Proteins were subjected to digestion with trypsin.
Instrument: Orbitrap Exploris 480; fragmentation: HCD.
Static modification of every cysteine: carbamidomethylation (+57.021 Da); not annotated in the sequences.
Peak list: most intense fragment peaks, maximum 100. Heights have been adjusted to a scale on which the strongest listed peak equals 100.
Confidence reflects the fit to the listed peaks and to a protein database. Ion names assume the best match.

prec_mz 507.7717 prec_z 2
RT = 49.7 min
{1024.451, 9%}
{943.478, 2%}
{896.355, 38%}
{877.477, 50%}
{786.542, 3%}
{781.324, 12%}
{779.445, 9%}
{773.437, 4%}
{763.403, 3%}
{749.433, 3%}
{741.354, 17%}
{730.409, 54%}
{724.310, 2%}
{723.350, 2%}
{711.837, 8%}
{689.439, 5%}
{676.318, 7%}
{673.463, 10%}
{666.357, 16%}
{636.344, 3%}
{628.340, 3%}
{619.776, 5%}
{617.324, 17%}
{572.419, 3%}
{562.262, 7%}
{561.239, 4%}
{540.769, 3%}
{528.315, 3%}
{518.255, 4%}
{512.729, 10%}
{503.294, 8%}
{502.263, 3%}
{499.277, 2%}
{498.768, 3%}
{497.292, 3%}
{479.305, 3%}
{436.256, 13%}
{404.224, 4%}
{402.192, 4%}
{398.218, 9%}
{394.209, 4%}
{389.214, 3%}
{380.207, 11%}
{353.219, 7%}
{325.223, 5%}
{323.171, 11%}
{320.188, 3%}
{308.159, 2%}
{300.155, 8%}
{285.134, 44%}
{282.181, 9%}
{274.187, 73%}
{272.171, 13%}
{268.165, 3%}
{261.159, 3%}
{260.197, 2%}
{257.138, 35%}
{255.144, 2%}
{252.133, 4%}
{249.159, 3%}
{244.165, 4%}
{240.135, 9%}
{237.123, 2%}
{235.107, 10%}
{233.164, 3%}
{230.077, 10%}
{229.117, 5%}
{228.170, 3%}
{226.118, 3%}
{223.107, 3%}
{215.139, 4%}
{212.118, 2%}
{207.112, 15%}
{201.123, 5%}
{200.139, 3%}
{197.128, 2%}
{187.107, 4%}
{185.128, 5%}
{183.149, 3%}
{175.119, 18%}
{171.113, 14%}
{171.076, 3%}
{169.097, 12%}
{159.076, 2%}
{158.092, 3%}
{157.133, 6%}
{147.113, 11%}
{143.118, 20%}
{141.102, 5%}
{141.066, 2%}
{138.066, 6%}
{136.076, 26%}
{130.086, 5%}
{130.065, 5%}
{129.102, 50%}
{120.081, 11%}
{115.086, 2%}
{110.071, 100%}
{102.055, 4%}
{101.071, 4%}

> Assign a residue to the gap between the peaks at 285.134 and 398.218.
Between the peaks lies a gap of 113.084, matching leucine or isoleucine (L/I), for which the residue mass is 113.084.

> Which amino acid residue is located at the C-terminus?
Arginine (R)

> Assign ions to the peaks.
102.055: immonium E
110.071: immonium H
120.081: immonium F
158.092: y1-17
175.119: y1
201.123: internal VE-28
229.117: internal VE
233.164: internal FI-28
257.138: a2
261.159: internal FI
274.187: y2
285.134: b2
380.207: b3-18
389.214: y3
398.218: b3
497.292: b4
498.768: p-18^2
518.255: y4
617.324: y5
723.350: b6-18
730.409: y6
741.354: b6
877.477: y7

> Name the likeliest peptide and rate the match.
HFIVEDVR
How sure: very strong, 99%
Probable co-eluting peptide: VALDVKDGYCEPR, charge 3, m/z 507.92; its peaks: b2 171.113, y2 272.171, y5 724.310, y6 781.324, y7 896.355, y8 1024.451